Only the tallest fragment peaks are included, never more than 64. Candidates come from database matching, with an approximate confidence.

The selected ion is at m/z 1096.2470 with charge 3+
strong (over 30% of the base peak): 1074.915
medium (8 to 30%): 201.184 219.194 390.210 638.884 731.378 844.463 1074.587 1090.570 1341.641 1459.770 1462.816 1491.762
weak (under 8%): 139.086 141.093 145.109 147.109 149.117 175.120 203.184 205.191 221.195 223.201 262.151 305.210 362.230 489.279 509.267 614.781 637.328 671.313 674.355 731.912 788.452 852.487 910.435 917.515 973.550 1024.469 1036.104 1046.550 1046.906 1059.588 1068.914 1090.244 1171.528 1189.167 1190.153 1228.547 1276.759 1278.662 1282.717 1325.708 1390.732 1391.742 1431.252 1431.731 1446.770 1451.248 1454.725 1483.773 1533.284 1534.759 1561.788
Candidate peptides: {"(itraq8)-GM(ox)QSGENFGLLEQLADK(itraq8)LGGGAVGASR": "confident"}
Modifications: an iTRAQ 8-plex tag on the N-terminus, oxidation on M2 and an iTRAQ 8-plex tag on K17
Molecular formula: C126[13C]14H232N40[15N]2O46S
Calculated monoisotopic mass: 3285.7237 Da
Precursor mass error: -1.4 ppm
Matched intensity: 62%
Bonds covered: 20 of 26
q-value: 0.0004
Protein match: Electron transfer flavoprotein subunit alpha (PHATRDRAFT_12373, B7FZ93)
Location: 117-143
Species: Phaeodactylum tricornutum
Observed mass: 3285.719 Da
Fragment annotation: 175.120 y1, 262.151 y2, 305.210 intact tag, 362.230 b1, 390.210 y4, 489.279 y5, 509.267 b2, 637.328 b3, 638.884 y11^2+, 674.355 y8, 731.378 y9, 731.912 y13^2+, 788.452 y14^2+, 844.463 y10, 852.487 y15^2+, 910.435 b6, 973.550 y17^2+, 1024.469 b7, 1074.915 p-64^3+, 1090.244 p-18^3+, 1090.570 p-17^3+, 1171.528 b8, 1189.167 y21^2+, 1228.547 b9, 1276.759 y11, 1278.662 b18^2+, 1325.708 y24^2+, 1341.641 b10, 1390.732 b22-18^2+, 1454.725 b11, 1462.816 y13

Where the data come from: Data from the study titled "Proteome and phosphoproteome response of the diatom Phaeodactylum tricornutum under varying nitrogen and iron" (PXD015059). The sample is from Phaeodactylum tricornutum. The sample: material: cells. The sample was digested using trypsin. MS instrument: LTQ Orbitrap Velos.